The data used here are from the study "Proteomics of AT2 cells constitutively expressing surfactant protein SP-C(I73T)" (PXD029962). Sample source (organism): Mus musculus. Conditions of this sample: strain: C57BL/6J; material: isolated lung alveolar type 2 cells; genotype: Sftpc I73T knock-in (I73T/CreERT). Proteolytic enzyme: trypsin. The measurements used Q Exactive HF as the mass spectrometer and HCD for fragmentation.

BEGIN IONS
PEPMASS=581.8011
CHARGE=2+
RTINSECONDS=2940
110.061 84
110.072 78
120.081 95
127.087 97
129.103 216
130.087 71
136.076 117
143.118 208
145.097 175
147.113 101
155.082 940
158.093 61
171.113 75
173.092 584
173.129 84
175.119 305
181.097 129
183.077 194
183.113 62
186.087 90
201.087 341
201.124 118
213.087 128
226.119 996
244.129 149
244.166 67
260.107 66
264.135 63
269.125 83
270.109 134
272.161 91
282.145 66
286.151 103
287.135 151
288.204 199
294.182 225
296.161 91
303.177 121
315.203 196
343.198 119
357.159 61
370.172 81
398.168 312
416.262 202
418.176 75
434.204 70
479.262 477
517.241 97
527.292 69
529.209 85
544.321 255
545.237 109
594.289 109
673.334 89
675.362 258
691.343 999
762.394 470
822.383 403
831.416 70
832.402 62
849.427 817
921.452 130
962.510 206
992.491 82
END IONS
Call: EALSSMQLQR 99%
Molecular formula: C47H83N15O17S | Calculated monoisotopic mass: 1161.5812 Da | Intensity explained: 33% | Cleavages seen: 8 of 9 | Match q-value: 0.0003 | Source protein: Ciliary rootlet coiled-coil protein 2 (Crocc2, F6XLV1) | Location: 592-601 | Order taken from the database: E1-A2
Labelled peaks:
158.09: y1-NH3
173.09: a2
175.12: y1
183.08: b2-H2O
201.09: b2
272.16: int. ALS
286.15: y2-NH3
296.16: b3-H2O
303.18: y2
416.26: y3
527.29: y4-NH3
544.32: y4
675.36: y5
762.39: y6
831.42: y7-H2O
832.40: y7-NH3
849.43: y7
962.51: y8